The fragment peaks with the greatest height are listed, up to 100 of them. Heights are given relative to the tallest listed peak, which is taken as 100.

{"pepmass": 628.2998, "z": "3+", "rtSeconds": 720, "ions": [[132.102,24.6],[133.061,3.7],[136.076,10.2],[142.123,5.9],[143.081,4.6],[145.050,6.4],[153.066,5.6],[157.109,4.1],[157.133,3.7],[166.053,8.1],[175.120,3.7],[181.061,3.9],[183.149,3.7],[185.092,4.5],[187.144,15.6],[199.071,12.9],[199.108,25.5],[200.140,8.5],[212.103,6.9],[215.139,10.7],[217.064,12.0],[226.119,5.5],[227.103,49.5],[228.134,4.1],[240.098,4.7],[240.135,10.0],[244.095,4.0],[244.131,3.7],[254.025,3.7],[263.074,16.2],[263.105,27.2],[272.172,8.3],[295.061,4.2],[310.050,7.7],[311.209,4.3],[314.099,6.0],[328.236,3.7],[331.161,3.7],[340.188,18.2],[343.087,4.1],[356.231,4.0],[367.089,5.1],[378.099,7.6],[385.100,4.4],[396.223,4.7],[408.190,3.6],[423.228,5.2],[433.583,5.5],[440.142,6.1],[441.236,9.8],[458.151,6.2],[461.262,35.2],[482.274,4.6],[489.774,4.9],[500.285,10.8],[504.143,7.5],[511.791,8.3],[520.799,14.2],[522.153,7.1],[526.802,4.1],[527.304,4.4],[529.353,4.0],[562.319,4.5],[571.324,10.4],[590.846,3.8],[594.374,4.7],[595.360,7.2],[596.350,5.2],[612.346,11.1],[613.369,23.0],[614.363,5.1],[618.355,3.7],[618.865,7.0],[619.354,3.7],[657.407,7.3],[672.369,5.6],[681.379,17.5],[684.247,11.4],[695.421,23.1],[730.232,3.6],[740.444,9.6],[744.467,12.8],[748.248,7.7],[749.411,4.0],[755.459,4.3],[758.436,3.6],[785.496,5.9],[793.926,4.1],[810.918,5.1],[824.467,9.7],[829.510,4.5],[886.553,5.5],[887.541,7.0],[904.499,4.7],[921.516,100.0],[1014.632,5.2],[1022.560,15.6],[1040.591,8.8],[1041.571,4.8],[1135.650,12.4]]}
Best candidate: M(+15.99)DDGSPELTPETKRKY, 99%
Modifications: oxidation on M1; Molecular formula: C79H127N21O30S; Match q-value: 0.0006; Stretches of unproven order: M1-D2, G4-S5, P6-E7, K13-Y16
Annotated peaks: 594.374 -> y4 | 695.421 -> y5 | 824.467 -> y6 | 921.516 -> y7 | 461.262 -> y7²⁺ | 1022.560 -> y8 | 511.791 -> y8²⁺ | 1135.650 -> y9 | 681.379 -> y11²⁺ | 810.918 -> y14²⁺ | 263.074 -> b2 | 378.099 -> b3 | 522.153 -> b5 | 748.248 -> b7 | 904.499 -> y7-NH3 | 672.369 -> y11-H2O²⁺ | 199.071 -> b2-CH4SO | 314.099 -> b3-CH4SO | 458.151 -> b5-CH4SO | 504.143 -> b5-H2O | 684.247 -> b7-CH4SO | 730.232 -> b7-H2O | 340.188 -> internal PEL | 441.236 -> internal PELT | 612.346 -> internal PETKR | 740.444 -> internal PETKRK | 136.076 -> immonium Y

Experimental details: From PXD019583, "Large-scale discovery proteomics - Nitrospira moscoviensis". In terms of species, the sample is from Nitrospira moscoviensis. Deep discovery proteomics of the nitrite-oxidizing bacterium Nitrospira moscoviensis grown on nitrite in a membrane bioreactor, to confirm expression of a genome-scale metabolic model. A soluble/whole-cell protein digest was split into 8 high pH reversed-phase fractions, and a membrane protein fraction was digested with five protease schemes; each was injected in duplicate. The digestion used chymotrypsin. Acquisition instrument: Q Exactive.